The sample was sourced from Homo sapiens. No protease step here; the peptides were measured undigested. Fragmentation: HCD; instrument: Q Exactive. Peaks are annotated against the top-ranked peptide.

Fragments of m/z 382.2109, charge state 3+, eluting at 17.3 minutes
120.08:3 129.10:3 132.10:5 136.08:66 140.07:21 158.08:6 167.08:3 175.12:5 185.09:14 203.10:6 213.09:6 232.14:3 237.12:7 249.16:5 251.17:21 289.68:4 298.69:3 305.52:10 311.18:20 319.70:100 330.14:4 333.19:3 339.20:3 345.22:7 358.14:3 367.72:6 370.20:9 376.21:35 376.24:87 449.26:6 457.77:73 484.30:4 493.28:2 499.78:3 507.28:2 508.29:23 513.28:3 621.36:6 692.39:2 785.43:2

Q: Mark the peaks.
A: 175.12 (y1 +R), 232.14 (y2 +G), 345.22 (y3 +I), 251.17 (y4^2+ +R), 319.70 (y5^2+ +H), 376.24 (y6^2+ +L), 457.77 (y7^2+ +Y), 305.52 (y7^3+), 508.29 (y8^2+ +T), 339.20 (y8^3+), 484.30 (y4-NH3), 621.36 (y5-NH3), 311.18 (y5-NH3^2+), 367.72 (y6-NH3^2+), 449.26 (y7-NH3^2+), 499.78 (y8-NH3^2+), 213.09 (b2-H2O), 203.10 (a2), 376.21 (p-H2O^3+), 136.08 (imm. Y)

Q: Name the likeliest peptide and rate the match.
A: ETYLHRIGR
Reliability: confident, 99%